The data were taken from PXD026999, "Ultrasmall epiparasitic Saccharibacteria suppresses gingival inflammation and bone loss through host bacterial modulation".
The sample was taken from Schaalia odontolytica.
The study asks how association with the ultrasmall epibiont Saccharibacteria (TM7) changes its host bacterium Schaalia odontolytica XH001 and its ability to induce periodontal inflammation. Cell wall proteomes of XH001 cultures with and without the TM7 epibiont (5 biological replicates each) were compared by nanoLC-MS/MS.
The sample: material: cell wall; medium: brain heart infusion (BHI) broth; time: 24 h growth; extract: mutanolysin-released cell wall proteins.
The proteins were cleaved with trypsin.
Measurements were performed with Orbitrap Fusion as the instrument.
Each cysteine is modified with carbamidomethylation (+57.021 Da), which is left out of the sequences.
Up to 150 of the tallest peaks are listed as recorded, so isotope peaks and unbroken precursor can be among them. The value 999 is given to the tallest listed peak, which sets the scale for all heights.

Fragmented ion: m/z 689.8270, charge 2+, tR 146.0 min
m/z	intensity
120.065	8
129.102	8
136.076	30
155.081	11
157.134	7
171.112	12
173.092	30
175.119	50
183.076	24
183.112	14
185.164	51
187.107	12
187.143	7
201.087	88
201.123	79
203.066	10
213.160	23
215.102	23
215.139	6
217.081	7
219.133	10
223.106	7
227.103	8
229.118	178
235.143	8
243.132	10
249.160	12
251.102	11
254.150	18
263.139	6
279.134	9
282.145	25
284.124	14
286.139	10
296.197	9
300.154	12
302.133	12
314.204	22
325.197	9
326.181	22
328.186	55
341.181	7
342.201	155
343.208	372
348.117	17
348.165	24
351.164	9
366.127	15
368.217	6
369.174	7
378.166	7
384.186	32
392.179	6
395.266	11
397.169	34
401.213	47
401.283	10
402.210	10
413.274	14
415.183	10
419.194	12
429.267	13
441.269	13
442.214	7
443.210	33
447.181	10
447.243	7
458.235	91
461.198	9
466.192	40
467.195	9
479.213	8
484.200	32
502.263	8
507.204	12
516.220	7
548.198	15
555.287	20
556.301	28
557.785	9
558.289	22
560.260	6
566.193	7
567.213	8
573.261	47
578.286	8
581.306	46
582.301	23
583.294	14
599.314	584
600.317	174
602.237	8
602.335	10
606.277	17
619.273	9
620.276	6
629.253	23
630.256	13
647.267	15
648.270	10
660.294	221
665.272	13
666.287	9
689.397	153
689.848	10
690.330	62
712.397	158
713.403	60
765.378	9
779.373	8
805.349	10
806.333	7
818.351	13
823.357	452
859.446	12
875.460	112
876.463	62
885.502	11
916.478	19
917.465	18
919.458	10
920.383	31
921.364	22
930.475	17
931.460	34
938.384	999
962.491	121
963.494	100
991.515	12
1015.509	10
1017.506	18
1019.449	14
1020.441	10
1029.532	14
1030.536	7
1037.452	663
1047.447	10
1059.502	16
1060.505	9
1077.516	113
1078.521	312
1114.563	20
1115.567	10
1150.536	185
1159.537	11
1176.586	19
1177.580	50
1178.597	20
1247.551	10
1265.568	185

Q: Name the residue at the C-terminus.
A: Arginine, i.e. R.

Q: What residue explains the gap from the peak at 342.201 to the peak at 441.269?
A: The spacing comes out at 99.068. That corresponds to valine (V), residue mass 99.068.

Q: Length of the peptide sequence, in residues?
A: The peptide is 12 residues long.

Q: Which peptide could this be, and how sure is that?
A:
- IDIVDYSDDPAR 0.99

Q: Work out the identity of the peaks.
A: imm. Y at 136.076 | y1 at 175.119 | internal IV-CO at 185.164 | internal VD-CO at 187.107 | a2 at 201.123 | internal SD at 203.066 | internal IV at 213.160 | internal VD at 215.102 | internal YS-CO at 223.106 | b2 at 229.118 | internal YS at 251.102 | internal DPA at 284.124 | a3 at 314.204 | y3-H2O at 325.197 | y3-NH3 at 326.181 | internal DIV at 328.186 | b3 at 342.201 | y3 at 343.208 | internal DYS-H2O at 348.117 | internal DYS at 366.127 | internal VDY at 378.166 | a4 at 413.274 | b4 at 441.269 | internal DIVD at 443.210 | y4 at 458.235 | b5 at 556.301 | y5 at 573.261 | y6 at 660.294 | y7-H2O at 805.349 | y7-NH3 at 806.333 | y7 at 823.357 | y8-NH3 at 921.364 | y8 at 938.384 | y9-H2O at 1019.449 | y9 at 1037.452 | y10 at 1150.536 | y11-H2O at 1247.551 | y11 at 1265.568

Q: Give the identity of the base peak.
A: The peak at m/z 938.384 belongs to y8, i.e. the last 8 residues (DYSDDPAR), charge 1+.